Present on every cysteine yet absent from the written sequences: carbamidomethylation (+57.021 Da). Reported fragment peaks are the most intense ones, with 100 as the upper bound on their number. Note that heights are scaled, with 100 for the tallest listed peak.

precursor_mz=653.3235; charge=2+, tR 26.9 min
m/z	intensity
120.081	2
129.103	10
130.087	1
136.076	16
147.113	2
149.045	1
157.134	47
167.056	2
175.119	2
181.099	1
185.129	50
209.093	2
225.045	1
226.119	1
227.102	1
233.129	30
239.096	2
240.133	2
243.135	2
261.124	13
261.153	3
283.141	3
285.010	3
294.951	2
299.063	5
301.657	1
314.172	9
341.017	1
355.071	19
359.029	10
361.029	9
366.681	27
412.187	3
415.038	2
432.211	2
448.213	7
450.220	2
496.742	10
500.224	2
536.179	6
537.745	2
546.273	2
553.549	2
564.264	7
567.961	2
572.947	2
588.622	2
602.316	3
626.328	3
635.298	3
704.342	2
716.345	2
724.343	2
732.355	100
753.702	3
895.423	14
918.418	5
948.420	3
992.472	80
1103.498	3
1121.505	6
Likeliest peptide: ALEPYPANESSK 0.99
Modified residues: none | Elemental formula: C57H88N14O21 | Precursor error: +5.8 ppm | Matched intensity: 80% | Bonds covered: 8 of 11 | Protein's organism: Homo sapiens | Precursor neutral mass: 1304.632 Da | Stretches of unproven order: A1-L2, E9-S11
Fragment matches: {"129.103": "y1-H2O", "130.087": "y1-NH3", "136.076": "Imm-Y", "147.113": "y1", "157.134": "a2", "185.129": "b2", "209.093": "int(EP-H2O)", "227.102": "int(EP)", "233.129": "int(PY-CO)", "243.135": "int(LE)", "261.124": "int(PY)", "283.141": "int(PAN)", "314.172": "b3", "366.681": "y7^2", "412.187": "int(PANE)", "432.211": "y4-H2O", "448.213": "y8^2", "450.220": "y4", "496.742": "y9^2", "564.264": "y5", "635.298": "y6", "732.355": "y7", "895.423": "y8", "992.472": "y9", "1103.498": "y10-H2O", "1121.505": "y10"}

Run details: Species of origin: Homo sapiens. Note that fragmentation was by HCD.